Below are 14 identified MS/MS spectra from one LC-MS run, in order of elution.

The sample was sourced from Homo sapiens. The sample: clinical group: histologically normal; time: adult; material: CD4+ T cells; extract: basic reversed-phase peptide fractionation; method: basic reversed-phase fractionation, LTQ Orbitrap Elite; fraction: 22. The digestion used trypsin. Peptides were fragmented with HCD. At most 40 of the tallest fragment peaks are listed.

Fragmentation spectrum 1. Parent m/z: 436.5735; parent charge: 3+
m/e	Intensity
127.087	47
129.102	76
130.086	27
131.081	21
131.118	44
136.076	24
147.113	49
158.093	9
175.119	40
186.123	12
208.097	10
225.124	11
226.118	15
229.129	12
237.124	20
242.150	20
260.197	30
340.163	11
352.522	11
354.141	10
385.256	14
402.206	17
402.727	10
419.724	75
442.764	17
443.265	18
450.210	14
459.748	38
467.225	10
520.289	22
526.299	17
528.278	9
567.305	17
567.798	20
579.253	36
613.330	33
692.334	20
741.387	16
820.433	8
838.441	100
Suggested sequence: (+43.01)-LQGKPQSHELK
Confidence in the match: near certain, 98%
Calculated mass: 1306.6993 Da | Cleavages seen: 6 of 10 | Order not fixed by the main ion series: L1-K4, H8-E9
Peak identities:
y1+	147.113
y2+	260.197
y4+	526.299
y5+	613.330
y6+	741.387
y7+	838.441
y7++	419.724
y1-NH3+	130.086
y7-H2O+	820.433
y10-H2O++	567.305
y10-NH3++	567.798
a1+	129.102
internal-GK	186.123
internal-PQ	226.118
internal-SHE	354.141
internal-PQSH	450.210
internal-SHEL	467.225
internal-PQSHE	579.253
internal-PQSHEL	692.334

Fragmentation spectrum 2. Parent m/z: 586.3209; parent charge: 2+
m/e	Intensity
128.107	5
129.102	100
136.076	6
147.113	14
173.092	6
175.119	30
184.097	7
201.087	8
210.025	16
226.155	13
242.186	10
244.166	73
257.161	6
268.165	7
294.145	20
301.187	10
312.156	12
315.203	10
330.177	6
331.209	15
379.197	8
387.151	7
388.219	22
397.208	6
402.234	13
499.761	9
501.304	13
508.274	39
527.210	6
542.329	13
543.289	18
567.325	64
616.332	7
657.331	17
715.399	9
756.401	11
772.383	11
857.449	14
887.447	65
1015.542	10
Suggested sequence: (+43.01)-IKGDVDVTGPK
Confidence in the match: near certain, 99%
Calculated mass: 1170.6245 Da | Cleavages seen: 9 of 10 | Order not fixed by the main ion series: G3-D4
Peak identities:
y1+	147.113
y2+	244.166
y3+	301.187
y4+	402.234
y5+	501.304
y6+	616.332
y7+	715.399
y9+	887.447
y10+	1015.542
y10++	508.274
y2-H2O+	226.155
y10-NH3++	499.761
b2-NH3+	268.165
a1+	129.102
internal-GDVD	387.151

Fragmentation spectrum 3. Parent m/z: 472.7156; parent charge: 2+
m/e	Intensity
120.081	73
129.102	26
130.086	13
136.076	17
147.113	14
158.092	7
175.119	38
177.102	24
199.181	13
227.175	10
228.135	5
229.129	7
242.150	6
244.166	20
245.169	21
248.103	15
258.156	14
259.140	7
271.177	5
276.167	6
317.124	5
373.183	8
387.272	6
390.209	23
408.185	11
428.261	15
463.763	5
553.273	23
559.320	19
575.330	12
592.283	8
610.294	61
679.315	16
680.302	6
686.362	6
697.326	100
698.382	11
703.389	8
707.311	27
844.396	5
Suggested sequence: (+43.01)-GFSGYNTR
Confidence in the match: near certain, 99%
Calculated mass: 943.4148 Da | Cleavages seen: 7 of 7 | Order not fixed by the main ion series: none
Peak identities:
y1+	175.119
y2+	276.167
y3+	390.209
y4+	553.273
y5+	610.294
y6+	697.326
y7+	844.396
b2+	248.103
y1-NH3+	158.092
y2-H2O+	258.156
y2-NH3+	259.140
y3-NH3+	373.183
y5-H2O+	592.283
y6-H2O+	679.315
y6-NH3+	680.302
b3-H2O+	317.124
immonium F	120.081
immonium Y	136.076

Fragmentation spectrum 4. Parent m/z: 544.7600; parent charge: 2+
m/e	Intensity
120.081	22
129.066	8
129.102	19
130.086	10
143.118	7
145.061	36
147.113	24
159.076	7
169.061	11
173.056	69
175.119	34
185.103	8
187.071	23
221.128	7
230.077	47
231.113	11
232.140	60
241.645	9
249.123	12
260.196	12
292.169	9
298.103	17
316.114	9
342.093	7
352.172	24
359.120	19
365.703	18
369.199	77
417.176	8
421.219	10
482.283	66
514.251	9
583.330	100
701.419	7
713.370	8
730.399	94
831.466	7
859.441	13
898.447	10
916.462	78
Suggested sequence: (+43.01)-EGEFTLHGR
Confidence in the match: near certain, 99%
Calculated mass: 1087.5047 Da | Cleavages seen: 8 of 8 | Order not fixed by the main ion series: none
Peak identities:
y1+	175.119
y2+	232.140
y3+	369.199
y4+	482.283
y4++	241.645
y5+	583.330
y5++	292.169
y6+	730.399
y6++	365.703
y7+	859.441
y8+	916.462
b1+	173.056
b2+	230.077
b3+	359.120
y3-NH3+	352.172
y6-NH3+	713.370
y7-H2O++	421.219
y8-H2O+	898.447
a1+	145.061
internal-GE-CO	159.076
internal-GE-H2O	169.061
internal-GE	187.071
internal-FT-CO	221.128
internal-FT-H2O	231.113
internal-FT	249.123
immonium F	120.081

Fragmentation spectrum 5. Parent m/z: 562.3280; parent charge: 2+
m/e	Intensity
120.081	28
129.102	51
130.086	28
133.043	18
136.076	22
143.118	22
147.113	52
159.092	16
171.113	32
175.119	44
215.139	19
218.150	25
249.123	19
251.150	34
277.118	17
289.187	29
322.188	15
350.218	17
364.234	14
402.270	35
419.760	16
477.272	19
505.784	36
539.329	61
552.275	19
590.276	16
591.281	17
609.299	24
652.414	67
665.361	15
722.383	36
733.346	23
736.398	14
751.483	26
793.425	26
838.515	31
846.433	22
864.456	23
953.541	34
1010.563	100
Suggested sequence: LGN(+0.98)SVLHLAAK
Confidence in the match: near certain, 99%
Calculated mass: 1122.6397 Da | Cleavages seen: 10 of 10 | Order not fixed by the main ion series: none
Peak identities:
y1+	147.113
y2+	218.150
y3+	289.187
y4+	402.270
y5+	539.329
y6+	652.414
y7+	751.483
y8+	838.515
y8++	419.760
y9+	953.541
y9++	477.272
y10+	1010.563
y10++	505.784
b2+	171.113
b7+	722.383
y1-H2O+	129.102
y1-NH3+	130.086
a2+	143.118
internal-LH	251.150
internal-HLA	322.188
internal-VLH	350.218
internal-LHL	364.234

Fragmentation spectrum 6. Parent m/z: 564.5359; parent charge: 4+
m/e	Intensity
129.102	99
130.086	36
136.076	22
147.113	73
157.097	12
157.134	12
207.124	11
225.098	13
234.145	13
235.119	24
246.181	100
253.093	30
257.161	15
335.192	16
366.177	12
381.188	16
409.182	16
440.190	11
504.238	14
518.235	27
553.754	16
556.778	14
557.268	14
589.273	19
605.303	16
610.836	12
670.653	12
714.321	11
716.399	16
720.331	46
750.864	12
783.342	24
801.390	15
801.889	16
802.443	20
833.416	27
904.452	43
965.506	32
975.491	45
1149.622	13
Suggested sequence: (+43.01)-IDHTGFSPHAAIYSTRPDVK
Confidence in the match: near certain, 99%
Calculated mass: 2254.1131 Da | Cleavages seen: 10 of 19 | Order not fixed by the main ion series: D2-H3, T4-F6, S7-H9, S14-D18
Peak identities:
y1+	147.113
y2+	246.181
y7+	802.443
y8+	965.506
y10+	1149.622
y11++	610.836
b1+	157.097
b3+	409.182
b6+	714.321
b9++	518.235
b10++	553.754
b11++	589.273
b18+++	670.653
y1-NH3+	130.086
b7-H2O+	783.342
a1+	129.102
a3+	381.188
internal-PH-CO	207.124
internal-DH-CO	225.098
internal-PH	235.119
internal-DH	253.093
immonium Y	136.076

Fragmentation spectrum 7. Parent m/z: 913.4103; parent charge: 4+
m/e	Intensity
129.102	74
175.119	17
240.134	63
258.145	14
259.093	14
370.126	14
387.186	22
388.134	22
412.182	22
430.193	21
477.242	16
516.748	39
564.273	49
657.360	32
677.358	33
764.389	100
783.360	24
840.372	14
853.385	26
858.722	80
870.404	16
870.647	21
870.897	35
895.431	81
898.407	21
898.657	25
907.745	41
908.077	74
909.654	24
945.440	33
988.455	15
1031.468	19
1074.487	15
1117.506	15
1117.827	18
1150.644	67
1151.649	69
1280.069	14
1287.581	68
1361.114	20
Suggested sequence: (+43.01)-EKEEEELFPESERPEMLSEQEHMSISGSSAR
Confidence in the match: near certain, 98%
Calculated mass: 3649.6148 Da | Cleavages seen: 16 of 30 | Order not fixed by the main ion series: P9-E10, S11-R13, P14-E21, G27-A30
Peak identities:
y1+	175.119
y5+	477.242
y6+	564.273
y7+	677.358
y8+	764.389
y9+	895.431
y10++	516.748
y18++	988.455
y21+++	783.360
y23++	1287.581
y23+++	858.722
y24++	1361.114
y24+++	907.745
y25+++	945.440
y27+++	1031.468
y28+++	1074.487
y29+++	1117.506
y30++++	870.404
b3+	430.193
b3-H2O+	412.182
internal-KE-H2O	240.134
internal-KE	258.145
internal-EE	259.093
internal-EEE-H2O	370.126
internal-KEE	387.186
internal-EEE	388.134
y24+++ M+1	908.077

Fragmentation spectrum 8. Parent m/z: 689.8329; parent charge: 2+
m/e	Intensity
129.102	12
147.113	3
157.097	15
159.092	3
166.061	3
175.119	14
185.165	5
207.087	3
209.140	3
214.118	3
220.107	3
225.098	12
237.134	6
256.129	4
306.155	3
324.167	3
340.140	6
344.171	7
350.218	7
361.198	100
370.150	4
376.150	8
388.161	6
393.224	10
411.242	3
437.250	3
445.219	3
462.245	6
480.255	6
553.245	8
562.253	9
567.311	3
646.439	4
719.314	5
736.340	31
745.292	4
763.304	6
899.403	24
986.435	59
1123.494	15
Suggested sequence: (+43.01)-LVHSYPYDWR
Confidence in the match: near certain, 99%
Calculated mass: 1377.6466 Da | Cleavages seen: 7 of 9 | Order not fixed by the main ion series: P6-D8
Peak identities:
y1+	175.119
y2+	361.198
y5+	736.340
y6+	899.403
y7+	986.435
y8+	1123.494
y8++	562.253
b1+	157.097
b3+	393.224
b4+	480.255
y2-NH3+	344.171
y5-NH3+	719.314
y8-H2O++	553.245
b4-H2O+	462.245
a1+	129.102
internal-HS-H2O	207.087
internal-VH-CO	209.140
internal-HS	225.098
internal-VH	237.134
internal-VHS-H2O	306.155
internal-VHS	324.167
internal-HSY-H2O	370.150
internal-PYD	376.150
internal-HSY	388.161
immonium W	159.092

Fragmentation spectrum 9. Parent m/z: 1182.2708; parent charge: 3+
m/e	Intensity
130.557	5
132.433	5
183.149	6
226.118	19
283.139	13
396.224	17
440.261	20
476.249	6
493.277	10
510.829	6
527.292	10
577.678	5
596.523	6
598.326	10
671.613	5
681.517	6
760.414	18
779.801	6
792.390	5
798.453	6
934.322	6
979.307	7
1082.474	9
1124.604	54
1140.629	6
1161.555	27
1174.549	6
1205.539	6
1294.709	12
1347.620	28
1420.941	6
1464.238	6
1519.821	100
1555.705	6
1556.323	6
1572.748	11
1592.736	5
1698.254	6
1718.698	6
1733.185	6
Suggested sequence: (+43.01)-VSGEEELHTGPPAPQGPLSVPQGLPTQSLASPPAR
Confidence in the match: very likely, 90%
Calculated mass: 3543.7958 Da | Cleavages seen: 9 of 34 | Order not fixed by the main ion series: V1-G10, P11-A13, P14-V20, P21-Q22, G23-L24, P25-Q27, S28-L29, P32-R35
Peak identities:
y4+	440.261
y5+	527.292
y6+	598.326
y8+	798.453
y11+	1124.604
y13+	1294.709
y15+	1519.821
y15++	760.414
b10+	1082.474
b13+	1347.620
y31-H2O++	1556.323
b15-NH3+	1555.705
internal-PQ	226.118
internal-PQG	283.139
internal-QGPL	396.224
internal-PQGPL	493.277

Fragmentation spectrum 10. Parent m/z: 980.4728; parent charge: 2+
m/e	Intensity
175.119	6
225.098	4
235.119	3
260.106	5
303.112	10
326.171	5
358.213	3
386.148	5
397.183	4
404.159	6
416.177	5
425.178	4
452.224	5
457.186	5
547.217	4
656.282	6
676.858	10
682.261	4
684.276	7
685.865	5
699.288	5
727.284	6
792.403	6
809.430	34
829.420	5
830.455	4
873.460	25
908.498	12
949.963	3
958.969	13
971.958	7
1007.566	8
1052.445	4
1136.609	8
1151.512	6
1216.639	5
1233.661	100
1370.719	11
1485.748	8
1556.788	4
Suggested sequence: (+43.01)-MQTADHPEVVPFLYNR
Confidence in the match: near certain, 99%
Calculated mass: 1958.9309 Da | Cleavages seen: 11 of 15 | Order not fixed by the main ion series: M1-Q2, P11-L13, Y14-N15
Peak identities:
y1+	175.119
y3+	452.224
y6+	809.430
y7+	908.498
y8+	1007.566
y9+	1136.609
y10+	1233.661
y11+	1370.719
y11++	685.865
y12+	1485.748
y13+	1556.788
y14++	829.420
b2+	303.112
b3+	404.159
b6+	727.284
b9+	1052.445
b10+	1151.512
y6-NH3+	792.403
y10-NH3+	1216.639
y11-H2O++	676.858
b3-H2O+	386.148
b4-H2O+	457.186
a6+	699.288
parent-NH3++	971.958
internal-HP	235.119
internal-PEV	326.171
internal-PFL	358.213
internal-QTAD	416.177
internal-TADH	425.178

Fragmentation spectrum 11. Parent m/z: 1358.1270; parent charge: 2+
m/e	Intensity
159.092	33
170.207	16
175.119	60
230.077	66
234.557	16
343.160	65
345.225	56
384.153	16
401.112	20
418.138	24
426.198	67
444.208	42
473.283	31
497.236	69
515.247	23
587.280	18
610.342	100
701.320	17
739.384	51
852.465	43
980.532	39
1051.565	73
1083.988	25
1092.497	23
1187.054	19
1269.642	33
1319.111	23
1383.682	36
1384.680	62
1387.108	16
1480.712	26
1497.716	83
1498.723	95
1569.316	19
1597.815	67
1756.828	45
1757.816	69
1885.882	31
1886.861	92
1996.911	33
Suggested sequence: NDITAWQEC(+57.02)VNNSMAQLEHQAVR selected as M+1
Confidence in the match: very likely, 90%
Calculated mass: 2713.2337 Da | Cleavages seen: 18 of 22 | Order not fixed by the main ion series: N1-D2, C9-V10, S13-M14, A21-V22
Peak identities:
y1+	175.119
y3+	345.225
y4+	473.283
y5+	610.342
y6+	739.384
y7+	852.465
y8+	980.532
y9+	1051.565
y11+	1269.642
y12+	1383.682
y13+	1497.716
y15+	1756.828
y16+	1885.882
b2+	230.077
b3+	343.160
b4+	444.208
b5+	515.247
b6+	701.320
y13-NH3+	1480.712
y17-NH3+	1996.911
b4-H2O+	426.198
b5-H2O+	497.236
internal-QEC(+57.02)	418.138
immonium W	159.092
y12+ M+1	1384.680
y13+ M+1	1498.723

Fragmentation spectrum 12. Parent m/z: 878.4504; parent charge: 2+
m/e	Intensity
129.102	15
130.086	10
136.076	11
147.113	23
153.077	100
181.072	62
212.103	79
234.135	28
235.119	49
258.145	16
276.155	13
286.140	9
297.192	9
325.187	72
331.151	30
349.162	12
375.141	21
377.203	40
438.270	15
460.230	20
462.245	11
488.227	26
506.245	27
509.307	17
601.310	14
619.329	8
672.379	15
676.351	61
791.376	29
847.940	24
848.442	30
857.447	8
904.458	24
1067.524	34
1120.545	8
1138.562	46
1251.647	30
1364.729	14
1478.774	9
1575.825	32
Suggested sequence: (+43.01)-HPNILAYIDGLETEK
Confidence in the match: near certain, 99%
Calculated mass: 1754.8839 Da | Cleavages seen: 14 of 14 | Order not fixed by the main ion series: none
Peak identities:
y1+	147.113
y2+	276.155
y3+	377.203
y4+	506.245
y5+	619.329
y6+	676.351
y7+	791.376
y8+	904.458
y9+	1067.524
y10+	1138.562
y11+	1251.647
y12+	1364.729
y13+	1478.774
y14+	1575.825
b1+	181.072
y1-H2O+	129.102
y1-NH3+	130.086
y2-H2O+	258.145
b3-NH3+	375.141
b4-NH3+	488.227
b5-NH3+	601.310
b10-NH3+	1120.545
a1+	153.077
internal-PN	212.103
internal-IDG	286.140
internal-PNI	325.187
internal-PNIL	438.270
internal-PNILA	509.307
immonium Y	136.076

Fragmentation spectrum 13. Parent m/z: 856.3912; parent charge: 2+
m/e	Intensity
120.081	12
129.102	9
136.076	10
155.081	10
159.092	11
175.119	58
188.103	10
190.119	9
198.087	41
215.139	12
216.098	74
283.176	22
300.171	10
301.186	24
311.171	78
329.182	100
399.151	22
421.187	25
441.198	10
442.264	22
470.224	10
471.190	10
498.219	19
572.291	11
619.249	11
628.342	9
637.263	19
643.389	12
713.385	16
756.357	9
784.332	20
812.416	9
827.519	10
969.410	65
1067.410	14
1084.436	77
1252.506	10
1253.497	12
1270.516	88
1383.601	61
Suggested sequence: (+43.01)-ATILWDNAFSEMDR
Confidence in the match: near certain, 99%
Calculated mass: 1710.7672 Da | Cleavages seen: 9 of 13 | Order not fixed by the main ion series: A1-T2, N7-A8, S10-E11, M12-D13
Peak identities:
y1+	175.119
y3+	421.187
y5+	637.263
y6+	784.332
y8+	969.410
y9+	1084.436
y10+	1270.516
y11+	1383.601
b2+	216.098
b3+	329.182
b4+	442.264
b5+	628.342
y5-H2O+	619.249
y9-NH3+	1067.410
y10-H2O+	1252.506
y10-NH3+	1253.497
b2-H2O+	198.087
b3-H2O+	311.171
a2+	188.103
a3+	301.186
internal-TI	215.139
internal-LW	300.171
immonium F	120.081
immonium W	159.092

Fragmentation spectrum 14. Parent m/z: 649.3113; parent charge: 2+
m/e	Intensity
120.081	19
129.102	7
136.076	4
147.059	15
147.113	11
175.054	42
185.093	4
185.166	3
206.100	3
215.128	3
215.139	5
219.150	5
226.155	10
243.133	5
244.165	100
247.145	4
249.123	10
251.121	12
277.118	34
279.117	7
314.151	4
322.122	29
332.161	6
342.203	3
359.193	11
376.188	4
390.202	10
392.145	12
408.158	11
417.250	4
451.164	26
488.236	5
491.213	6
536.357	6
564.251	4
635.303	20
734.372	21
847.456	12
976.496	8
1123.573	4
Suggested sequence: (+43.01)-MFEIVFEDPK
Confidence in the match: near certain, 99%
Calculated mass: 1296.6060 Da | Cleavages seen: 9 of 9 | Order not fixed by the main ion series: none
Peak identities:
y1+	147.113
y2+	244.165
y3+	359.193
y4+	488.236
y5+	635.303
y6+	734.372
y7+	847.456
y8+	976.496
y9+	1123.573
b1+	175.054
b2+	322.122
b3+	451.164
b4+	564.251
y1-H2O+	129.102
y2-H2O+	226.155
a1+	147.059
internal-EI-CO	215.139
internal-VF-CO	219.150
internal-EI	243.133
internal-VF	247.145
internal-FE-CO	249.123
internal-FE	277.118
internal-EIV	342.203
internal-VFE	376.188
internal-FEI	390.202
internal-FED	392.145
internal-VFED	491.213
immonium F	120.081